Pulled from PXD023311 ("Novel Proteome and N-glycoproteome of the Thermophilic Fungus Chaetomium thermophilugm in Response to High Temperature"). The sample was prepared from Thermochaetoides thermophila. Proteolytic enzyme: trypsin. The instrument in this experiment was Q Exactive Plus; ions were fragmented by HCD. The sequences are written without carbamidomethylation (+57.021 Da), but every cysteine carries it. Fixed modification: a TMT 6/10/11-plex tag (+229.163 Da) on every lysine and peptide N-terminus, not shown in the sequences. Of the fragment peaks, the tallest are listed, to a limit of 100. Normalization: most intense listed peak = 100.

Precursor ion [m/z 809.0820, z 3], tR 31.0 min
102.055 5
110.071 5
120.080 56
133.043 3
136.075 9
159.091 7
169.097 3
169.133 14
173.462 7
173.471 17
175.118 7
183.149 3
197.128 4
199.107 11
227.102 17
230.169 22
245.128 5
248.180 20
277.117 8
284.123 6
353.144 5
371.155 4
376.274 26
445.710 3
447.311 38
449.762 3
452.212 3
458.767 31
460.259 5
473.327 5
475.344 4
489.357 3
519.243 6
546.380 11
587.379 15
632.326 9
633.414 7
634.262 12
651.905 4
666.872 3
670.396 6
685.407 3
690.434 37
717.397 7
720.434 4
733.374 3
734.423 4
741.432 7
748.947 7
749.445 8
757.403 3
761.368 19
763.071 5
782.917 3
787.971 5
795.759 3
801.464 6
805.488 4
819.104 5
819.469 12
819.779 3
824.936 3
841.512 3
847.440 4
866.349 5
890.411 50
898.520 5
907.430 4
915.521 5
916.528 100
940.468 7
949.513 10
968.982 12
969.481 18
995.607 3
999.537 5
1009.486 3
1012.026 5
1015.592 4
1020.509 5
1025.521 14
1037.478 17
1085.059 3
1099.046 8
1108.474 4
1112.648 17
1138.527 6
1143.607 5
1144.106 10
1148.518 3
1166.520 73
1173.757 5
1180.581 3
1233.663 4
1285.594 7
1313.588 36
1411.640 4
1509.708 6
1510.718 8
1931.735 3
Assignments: y1 +K at 376.274; y2 +A at 447.311; y3 +V at 546.380; y4 +S at 633.414; y5 +G at 690.434; y6 +E at 819.469; y7 +P at 916.528; y7²⁺ at 458.767; y8 +V at 1015.592; y9 +P at 1112.648; b2 +EC at 519.243; b3 +L at 632.326; b4 +E at 761.368; b5 +E at 890.411; b6 +F at 1037.478; b7 +E at 1166.520; b8 +F at 1313.588; b10 +PV at 1509.708; y6-H2O at 801.464; y7-H2O at 898.520; y7-H2O²⁺ at 449.762; b7-H2O at 1148.518; a4 at 733.374; a6 at 1009.486; a7 at 1138.527; a8 at 1285.594; internal-PV-CO at 169.133; internal-PV at 197.128; internal-PE-CO at 199.107; internal-PE at 227.102; internal-FP at 245.128; internal-EF at 277.117; internal-PEG at 284.123; internal-PEGS at 371.155; E immonium at 102.055; F immonium at 120.080; C(cam) immonium at 133.043; cleaved tag at 230.169; b10 isotope at 1510.718
First choice: ECLEEFEFPVPEGSVAK
Match probability: 99%
Modified residues: only the fixed ones
Calculated mass: 2424.2289 Da
Precursor error: -1.9 ppm
Explained intensity: 65%
Cleavages seen: 15 of 16
Protein: Uncharacterized protein (CTHT_0007400, G0RYP3)
Position in protein: 776-792
Organism: Chaetomium thermophilum